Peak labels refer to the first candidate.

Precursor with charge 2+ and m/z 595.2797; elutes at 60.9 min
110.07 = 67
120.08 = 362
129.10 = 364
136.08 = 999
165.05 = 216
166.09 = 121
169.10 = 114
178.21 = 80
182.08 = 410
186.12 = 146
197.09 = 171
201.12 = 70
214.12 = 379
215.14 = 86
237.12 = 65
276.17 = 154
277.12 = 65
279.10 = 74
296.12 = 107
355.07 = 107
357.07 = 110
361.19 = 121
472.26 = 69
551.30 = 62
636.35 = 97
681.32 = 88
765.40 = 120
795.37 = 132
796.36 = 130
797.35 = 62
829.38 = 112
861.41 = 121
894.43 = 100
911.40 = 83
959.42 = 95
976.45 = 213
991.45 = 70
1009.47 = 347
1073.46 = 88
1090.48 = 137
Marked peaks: [(120.08, "imm(F)"), (136.08, "imm(Y)"), (182.08, "y1"), (186.12, "a2"), (197.09, "b2-NH3"), (214.12, "b2"), (276.17, "int FK"), (277.12, "int FE"), (279.10, "y2-NH3"), (296.12, "y2"), (361.19, "b3"), (472.26, "b4-NH3"), (636.35, "b5"), (765.40, "b6"), (829.38, "y6"), (894.43, "b7"), (959.42, "y7-NH3"), (976.45, "y7"), (991.45, "b8-NH3"), (1073.46, "y8-NH3"), (1090.48, "y8")]
Rank 1: VNFKFEENY
Confidence: 0.99
PTMs: none
Elemental formula: C56H76N12O17
Monoisotopic mass: 1188.5451 Da
Mass error: -0.2 ppm
Matched intensity: 63%
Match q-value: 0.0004
Protein match: Macrophage-expressed gene 1 protein (MPEG1, Q2M385)
Species: Homo sapiens

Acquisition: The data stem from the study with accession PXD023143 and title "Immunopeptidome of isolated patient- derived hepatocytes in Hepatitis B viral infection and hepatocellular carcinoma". The biological material was derived from Homo sapiens. The sample: extract: HLA-I bound peptides (immunoprecipitation). Digestion protocol: none (no protease). Spectra were acquired by HCD fragmentation; the instrument was Orbitrap Fusion Lumos.